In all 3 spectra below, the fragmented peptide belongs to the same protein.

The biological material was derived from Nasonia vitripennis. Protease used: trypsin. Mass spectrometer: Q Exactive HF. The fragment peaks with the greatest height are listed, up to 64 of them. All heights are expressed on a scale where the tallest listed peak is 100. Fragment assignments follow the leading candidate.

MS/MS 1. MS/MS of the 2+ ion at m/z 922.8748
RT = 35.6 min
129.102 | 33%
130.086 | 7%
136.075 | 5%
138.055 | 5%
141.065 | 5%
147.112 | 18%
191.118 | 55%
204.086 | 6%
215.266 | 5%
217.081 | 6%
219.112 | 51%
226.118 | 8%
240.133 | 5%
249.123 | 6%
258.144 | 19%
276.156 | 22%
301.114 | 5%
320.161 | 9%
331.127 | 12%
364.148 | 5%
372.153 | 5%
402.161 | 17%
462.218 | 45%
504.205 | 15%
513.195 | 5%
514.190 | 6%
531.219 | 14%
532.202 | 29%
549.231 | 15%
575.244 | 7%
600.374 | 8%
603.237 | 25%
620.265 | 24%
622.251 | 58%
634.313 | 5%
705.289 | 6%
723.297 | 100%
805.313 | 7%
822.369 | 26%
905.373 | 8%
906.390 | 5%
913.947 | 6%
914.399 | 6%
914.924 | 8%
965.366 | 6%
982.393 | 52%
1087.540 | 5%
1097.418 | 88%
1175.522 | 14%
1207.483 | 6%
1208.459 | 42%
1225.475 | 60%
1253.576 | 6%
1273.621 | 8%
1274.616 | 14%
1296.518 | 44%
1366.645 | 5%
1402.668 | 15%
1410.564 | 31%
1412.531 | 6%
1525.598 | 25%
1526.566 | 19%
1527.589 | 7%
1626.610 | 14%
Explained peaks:
147.11: y1+ +K
276.16: y2+ +E
462.22: y4+ +GE
622.25: y5+ +C(cam)
723.30: y6+ +T
822.37: y7+ +V
982.39: y8+ +C(cam)
1097.42: y9+ +D
1225.48: y10+ +Q
1296.52: y11+ +A
1410.56: y12+ +N
1525.60: y13+ +D
1626.61: y14+ +T
219.11: b2+ +AF
320.16: b3+ +T
549.23: b5+ +DN
620.27: b6+ +A
129.10: y1-H2O+
130.09: y1-NH3+
258.14: y2-H2O+
705.29: y6-H2O+
965.37: y8-NH3+
1207.48: y10-H2O+
1208.46: y10-NH3+
805.31: y14-NH3++
531.22: b5-H2O+
532.20: b5-NH3+
603.24: b6-NH3+
191.12: a2+
217.08: internal TD
249.12: internal FT
301.11: internal DNA
331.13: internal TDN
364.15: internal FTD
402.16: internal TDNA
Ranking:
* AFTDNAQDC(cam)VTC(cam)GEEK (0.99)

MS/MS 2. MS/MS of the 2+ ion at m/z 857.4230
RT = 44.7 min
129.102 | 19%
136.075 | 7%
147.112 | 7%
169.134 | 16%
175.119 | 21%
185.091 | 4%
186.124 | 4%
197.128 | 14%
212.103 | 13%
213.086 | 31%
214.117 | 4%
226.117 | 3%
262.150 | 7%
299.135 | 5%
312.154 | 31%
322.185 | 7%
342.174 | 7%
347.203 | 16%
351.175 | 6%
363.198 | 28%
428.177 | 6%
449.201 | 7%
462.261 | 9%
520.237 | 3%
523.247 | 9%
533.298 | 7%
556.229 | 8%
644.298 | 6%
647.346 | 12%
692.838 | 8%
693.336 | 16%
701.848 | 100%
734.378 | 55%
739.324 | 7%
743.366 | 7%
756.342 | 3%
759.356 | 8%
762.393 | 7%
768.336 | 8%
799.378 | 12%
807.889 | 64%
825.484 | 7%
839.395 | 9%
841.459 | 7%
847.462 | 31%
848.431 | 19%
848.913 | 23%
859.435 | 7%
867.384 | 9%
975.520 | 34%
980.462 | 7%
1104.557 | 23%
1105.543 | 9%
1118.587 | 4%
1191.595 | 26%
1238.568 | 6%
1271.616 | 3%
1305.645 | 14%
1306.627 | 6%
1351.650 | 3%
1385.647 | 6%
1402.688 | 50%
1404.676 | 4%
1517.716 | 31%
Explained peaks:
175.12: y1+ +R
262.15: y2+ +S
363.20: y3+ +T
462.26: y4+ +V
533.30: y5+ +A
647.35: y6+ +N
734.38: y7+ +S
847.46: y8+ +I
975.52: y9+ +Q
1104.56: y10+ +E
1191.60: y11+ +S
1305.65: y12+ +N
1402.69: y13+ +P
701.85: y13++
1517.72: y14+ +D
759.36: y14++
807.89: y15++ +P
197.13: b2+ +VP
312.15: b3+ +D
523.25: b5+ +PN
739.32: b7+ +SE
867.38: b8+ +Q
980.46: b9+ +I
1351.65: b13+
692.84: y13-H2O++
693.34: y13-NH3++
799.38: y15-NH3++
169.13: a2+
848.91: precursor-NH3++
185.09: internal PD-CO
212.10: internal PN
213.09: internal PD
299.14: internal PNS
428.18: internal PNSE
Ranking:
* VPDPNSEQISNAVTSR (0.99)

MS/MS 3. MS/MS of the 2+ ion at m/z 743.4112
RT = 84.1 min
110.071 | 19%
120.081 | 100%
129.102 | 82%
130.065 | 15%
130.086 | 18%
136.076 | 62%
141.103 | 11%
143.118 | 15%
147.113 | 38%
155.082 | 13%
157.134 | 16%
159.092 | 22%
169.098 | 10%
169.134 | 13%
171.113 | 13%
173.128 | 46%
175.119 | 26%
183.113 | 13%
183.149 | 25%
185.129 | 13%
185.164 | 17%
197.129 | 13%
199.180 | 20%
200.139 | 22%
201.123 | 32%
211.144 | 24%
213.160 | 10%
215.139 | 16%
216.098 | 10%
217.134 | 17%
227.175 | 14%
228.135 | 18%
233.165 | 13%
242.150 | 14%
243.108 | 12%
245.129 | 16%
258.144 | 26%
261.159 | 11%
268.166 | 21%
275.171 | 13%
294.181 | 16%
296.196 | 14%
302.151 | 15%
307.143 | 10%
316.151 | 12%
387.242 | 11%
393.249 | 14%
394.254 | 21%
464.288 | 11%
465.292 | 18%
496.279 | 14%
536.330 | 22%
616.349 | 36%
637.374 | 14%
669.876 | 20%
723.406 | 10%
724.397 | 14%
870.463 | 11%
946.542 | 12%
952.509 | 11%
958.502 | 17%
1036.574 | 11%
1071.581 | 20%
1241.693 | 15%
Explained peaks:
147.11: y1+ +K
275.17: y2+ +Q
616.35: y5+ +PMI
958.50: y8+ +DNL
1071.58: y9+ +L
1241.69: y11+ +GL
669.88: y12++ +P
245.13: b2+ +FP
302.15: b3+ +G
129.10: y1-H2O+
130.09: y1-NH3+
258.14: y2-NH3+
217.13: a2+
268.17: internal PGL
496.28: internal PGLLD
120.08: Imm-F
Ranking:
* FPGLLDNLPMIQK (0.99)

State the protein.
MYND-type domain-containing protein (100122719, A0A7M7G8F1).

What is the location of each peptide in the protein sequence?
FPGLLDNLPMIQK (183-195), AFTDNAQDCVTCGEEK (331-346), VPDPNSEQISNAVTSR (389-404).

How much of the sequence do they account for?
45 out of 411 residues (11%).